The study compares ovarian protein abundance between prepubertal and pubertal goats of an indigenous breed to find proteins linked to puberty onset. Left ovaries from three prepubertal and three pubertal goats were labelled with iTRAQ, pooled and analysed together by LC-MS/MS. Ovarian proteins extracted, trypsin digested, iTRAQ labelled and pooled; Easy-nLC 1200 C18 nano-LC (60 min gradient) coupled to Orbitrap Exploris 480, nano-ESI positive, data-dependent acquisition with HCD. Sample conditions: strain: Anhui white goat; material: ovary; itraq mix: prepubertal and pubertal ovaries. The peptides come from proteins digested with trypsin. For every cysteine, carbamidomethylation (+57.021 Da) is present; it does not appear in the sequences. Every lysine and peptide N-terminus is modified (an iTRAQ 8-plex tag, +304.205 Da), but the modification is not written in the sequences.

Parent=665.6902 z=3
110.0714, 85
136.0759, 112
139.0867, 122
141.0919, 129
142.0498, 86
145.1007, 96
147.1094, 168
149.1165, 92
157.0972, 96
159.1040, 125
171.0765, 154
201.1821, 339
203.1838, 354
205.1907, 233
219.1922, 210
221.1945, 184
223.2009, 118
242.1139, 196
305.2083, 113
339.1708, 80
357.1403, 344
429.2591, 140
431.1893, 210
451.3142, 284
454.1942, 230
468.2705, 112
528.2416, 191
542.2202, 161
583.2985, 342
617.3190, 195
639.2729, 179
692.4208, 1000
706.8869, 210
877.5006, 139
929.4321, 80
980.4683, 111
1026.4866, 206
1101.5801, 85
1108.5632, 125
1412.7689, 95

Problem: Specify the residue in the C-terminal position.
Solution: Lysine [K].

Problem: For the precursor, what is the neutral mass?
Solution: Taking the proton mass 1.00728 off the m/z and then multiplying by 3 gives 1994.049 Da.

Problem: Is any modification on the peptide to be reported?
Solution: Negative.

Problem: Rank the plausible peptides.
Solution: YDPTIEDSYRK
Conf.: secure
Could also be: none found

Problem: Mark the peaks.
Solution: 136.0759 imm(Y) | 429.2591 y(4)++ | 451.3142 y(1) | 468.2705 b(1) | 583.2985 b(2) | 706.8869 y(9)++ | 1101.5801 y(6) | 1412.7689 y(9)

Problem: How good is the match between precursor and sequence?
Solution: The theoretical value, m/z 665.6930, yields a relative error of -4.1 ppm.

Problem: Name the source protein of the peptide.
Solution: small monomeric GTPase (HRAS, A0A8C2S2H4), residues 32 to 42; it is shared, with other genes numbering 4.

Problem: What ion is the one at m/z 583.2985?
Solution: At m/z 583.2985 the ion is b(2), which denotes the first 2 residues (YD), charge 1+.

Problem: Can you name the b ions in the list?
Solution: b1 and b2.